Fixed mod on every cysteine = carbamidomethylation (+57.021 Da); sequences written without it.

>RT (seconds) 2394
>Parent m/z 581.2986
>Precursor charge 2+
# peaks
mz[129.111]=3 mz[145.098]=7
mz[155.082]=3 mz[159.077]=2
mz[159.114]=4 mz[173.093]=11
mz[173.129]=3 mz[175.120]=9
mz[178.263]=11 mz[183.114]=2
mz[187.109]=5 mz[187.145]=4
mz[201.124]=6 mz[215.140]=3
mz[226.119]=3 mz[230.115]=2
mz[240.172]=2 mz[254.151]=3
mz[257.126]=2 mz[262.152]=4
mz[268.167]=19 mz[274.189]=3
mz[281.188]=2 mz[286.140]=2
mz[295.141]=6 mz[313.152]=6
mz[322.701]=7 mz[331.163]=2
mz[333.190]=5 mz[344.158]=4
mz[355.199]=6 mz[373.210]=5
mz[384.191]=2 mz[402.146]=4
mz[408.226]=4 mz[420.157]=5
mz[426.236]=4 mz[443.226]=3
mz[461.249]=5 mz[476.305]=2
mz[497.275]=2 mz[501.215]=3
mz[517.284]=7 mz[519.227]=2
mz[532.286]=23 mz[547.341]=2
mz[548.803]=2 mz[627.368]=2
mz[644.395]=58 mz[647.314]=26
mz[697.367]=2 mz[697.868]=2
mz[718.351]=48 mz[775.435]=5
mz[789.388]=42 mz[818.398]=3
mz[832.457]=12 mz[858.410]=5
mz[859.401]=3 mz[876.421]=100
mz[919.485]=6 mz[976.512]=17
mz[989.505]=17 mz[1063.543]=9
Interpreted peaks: 175.120 y1 +R, 262.152 y2 +S, 333.190 y3 +A, 461.249 y4 +Q, 532.286 y5 +A, 647.314 y6 +D, 718.351 y7 +A, 789.388 y8 +A, 876.421 y9 +S, 989.505 y10 +I, 173.093 b2 +AT, 373.210 b4 +IS, 858.410 y9-H2O, 859.401 y9-NH3, 155.082 b2-H2O, 268.167 b3-H2O, 355.199 b4-H2O, 426.236 b5-H2O, 497.275 b6-H2O, 145.098 a2, 159.077 int SA, 173.129 int IS-CO, 183.114 int IS-H2O, 187.145 int TI-CO, 201.124 int IS, 215.140 int TI, 230.115 int SAA
Best match: ATISAADAQASR
Reliability: very high
Modified residues: none | Formula: C46H80N16O19 | Monoisotopic mass: 1160.5786 Da | Precursor error: +3.5 ppm | Share of listed intensity explained: 63% | Backbone bonds with an ion: 10 of 11 | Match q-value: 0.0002 | Source protein: tRNA threonylcarbamoyladenosine biosynthesis protein TsaE (RHE_CH00029, Q2KE74) | Position in protein: 138-149 | Neutral mass: 1160.583 Da

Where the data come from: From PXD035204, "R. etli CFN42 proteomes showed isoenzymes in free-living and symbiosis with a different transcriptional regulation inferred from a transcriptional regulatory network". Sample source (organism): Rhizobium etli CFN 42. Sample details: strain: CFN42; material: bacteroids from root nodules; setting: symbiosis with Phaseolus vulgaris; time: 18 days post-inoculation. Proteins were subjected to digestion with trypsin. Run on LTQ, fragmented with HCD.